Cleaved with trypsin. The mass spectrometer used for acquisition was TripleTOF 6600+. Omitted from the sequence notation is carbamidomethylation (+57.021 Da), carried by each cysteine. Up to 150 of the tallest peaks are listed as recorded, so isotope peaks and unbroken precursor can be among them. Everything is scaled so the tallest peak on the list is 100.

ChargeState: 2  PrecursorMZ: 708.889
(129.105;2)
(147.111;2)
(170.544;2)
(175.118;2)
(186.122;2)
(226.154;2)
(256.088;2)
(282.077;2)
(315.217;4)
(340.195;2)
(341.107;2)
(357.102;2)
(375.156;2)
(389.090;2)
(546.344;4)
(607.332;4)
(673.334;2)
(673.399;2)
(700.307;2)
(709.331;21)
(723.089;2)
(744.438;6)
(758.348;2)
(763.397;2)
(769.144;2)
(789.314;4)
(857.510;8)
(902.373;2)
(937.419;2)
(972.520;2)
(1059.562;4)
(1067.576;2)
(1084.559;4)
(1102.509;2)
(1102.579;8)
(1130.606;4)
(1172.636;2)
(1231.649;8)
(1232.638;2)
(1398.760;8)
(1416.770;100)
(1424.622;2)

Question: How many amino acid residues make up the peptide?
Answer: 14 residues long.

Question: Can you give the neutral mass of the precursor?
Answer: First m/z − 1.00728, then × 2: 1415.763 Da.

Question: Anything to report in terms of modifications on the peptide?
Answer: Nope.

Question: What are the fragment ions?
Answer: 147.111 [y1+ +K], 744.438 [y7+], 857.510 [y8+ +L], 972.520 [y9+ +D], 1059.562 [y10+ +S], 1130.606 [y11+ +A], 1231.649 [y12+ +T], 186.122 [b2+ +GK], 1102.579 [b11+], 607.332 [y12-H2O++], 340.195 [b4-H2O+], 1084.559 [b11-H2O+], 1416.770 [precursor+]

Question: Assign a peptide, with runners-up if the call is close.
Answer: GKTASDLDVSKPAK
Match probability: 0.99

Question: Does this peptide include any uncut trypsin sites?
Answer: Yes, 1: after K2.